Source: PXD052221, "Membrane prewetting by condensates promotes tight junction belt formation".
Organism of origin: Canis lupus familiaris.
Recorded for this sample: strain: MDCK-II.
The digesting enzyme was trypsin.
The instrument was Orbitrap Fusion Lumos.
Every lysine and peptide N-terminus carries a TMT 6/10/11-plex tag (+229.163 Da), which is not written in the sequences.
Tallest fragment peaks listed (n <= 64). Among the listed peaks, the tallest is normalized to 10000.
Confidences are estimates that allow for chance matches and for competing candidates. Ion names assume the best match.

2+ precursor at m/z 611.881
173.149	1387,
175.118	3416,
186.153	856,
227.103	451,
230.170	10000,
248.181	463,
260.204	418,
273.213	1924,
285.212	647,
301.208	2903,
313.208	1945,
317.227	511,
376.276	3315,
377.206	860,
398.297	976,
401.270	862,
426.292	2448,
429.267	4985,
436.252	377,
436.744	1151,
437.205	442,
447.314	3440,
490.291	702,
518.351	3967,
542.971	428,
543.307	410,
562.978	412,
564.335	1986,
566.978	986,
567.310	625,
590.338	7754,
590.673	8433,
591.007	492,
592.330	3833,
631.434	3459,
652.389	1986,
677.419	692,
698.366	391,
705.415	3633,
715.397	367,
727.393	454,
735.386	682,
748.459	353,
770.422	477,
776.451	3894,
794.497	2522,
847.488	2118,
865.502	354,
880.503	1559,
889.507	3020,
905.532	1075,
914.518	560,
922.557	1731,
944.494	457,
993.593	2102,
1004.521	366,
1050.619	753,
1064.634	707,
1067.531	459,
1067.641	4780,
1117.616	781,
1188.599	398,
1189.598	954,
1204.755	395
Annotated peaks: 230.170 whole tag | 273.213 a1+ | 301.208 b1+ | 376.276 y1+ | 401.270 a2+ | 429.267 b2+ | 447.314 y2+ | 518.351 y3+ | 564.335 a3+ | 592.330 b3+ | 631.434 y4+ | 677.419 a4+ | 705.415 b4+ | 748.459 a5+ | 776.451 b5+ | 794.497 y5+ | 847.488 b6+ | 905.532 y6-NH3+ | 922.557 y6+
Interpretation: AQYLAAK [near certain]
Molecular formula: C51[13C]8H97N11[15N]2O14 | Monoisotopic mass: 1221.7487 Da | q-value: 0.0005 | Order taken from the database: none